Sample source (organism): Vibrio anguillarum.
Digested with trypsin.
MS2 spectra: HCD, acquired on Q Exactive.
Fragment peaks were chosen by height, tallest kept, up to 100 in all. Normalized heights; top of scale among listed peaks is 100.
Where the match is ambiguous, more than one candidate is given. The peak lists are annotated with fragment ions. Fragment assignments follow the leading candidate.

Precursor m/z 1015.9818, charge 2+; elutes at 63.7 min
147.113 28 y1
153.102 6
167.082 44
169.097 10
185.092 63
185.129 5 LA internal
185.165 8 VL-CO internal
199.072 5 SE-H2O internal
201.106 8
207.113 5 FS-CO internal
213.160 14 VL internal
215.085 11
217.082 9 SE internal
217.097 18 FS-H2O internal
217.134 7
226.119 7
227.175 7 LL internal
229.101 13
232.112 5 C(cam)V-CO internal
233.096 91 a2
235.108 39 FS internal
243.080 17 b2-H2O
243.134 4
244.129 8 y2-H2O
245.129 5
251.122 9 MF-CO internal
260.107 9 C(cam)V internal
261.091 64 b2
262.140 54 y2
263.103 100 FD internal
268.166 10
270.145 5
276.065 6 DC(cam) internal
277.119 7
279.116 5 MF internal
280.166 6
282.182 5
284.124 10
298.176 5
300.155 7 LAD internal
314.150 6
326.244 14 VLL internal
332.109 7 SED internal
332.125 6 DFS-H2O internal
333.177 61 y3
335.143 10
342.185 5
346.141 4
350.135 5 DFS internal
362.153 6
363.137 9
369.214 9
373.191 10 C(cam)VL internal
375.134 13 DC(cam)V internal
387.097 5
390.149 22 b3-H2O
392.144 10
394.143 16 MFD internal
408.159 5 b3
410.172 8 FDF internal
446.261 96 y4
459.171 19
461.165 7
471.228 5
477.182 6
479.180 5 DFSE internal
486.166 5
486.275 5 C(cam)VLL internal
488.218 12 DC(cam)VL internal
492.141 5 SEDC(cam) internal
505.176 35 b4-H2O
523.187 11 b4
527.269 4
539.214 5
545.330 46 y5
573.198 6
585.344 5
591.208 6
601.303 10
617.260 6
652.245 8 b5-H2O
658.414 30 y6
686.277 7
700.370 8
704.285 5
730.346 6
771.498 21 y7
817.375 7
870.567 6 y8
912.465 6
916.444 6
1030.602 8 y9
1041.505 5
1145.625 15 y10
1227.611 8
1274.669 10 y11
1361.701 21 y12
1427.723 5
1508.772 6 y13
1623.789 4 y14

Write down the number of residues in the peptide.
The peptide has 17 residues.

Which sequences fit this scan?
EMFDFSEDC(cam)VLLVLADK
Certainty: 99%
Other contenders: none in contention

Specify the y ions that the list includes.
y1, y2, y3, y4, y5, y6, y7, y8, y9, y10, y11, y12, y13 and y14.

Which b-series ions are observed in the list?
b2, b3 and b4.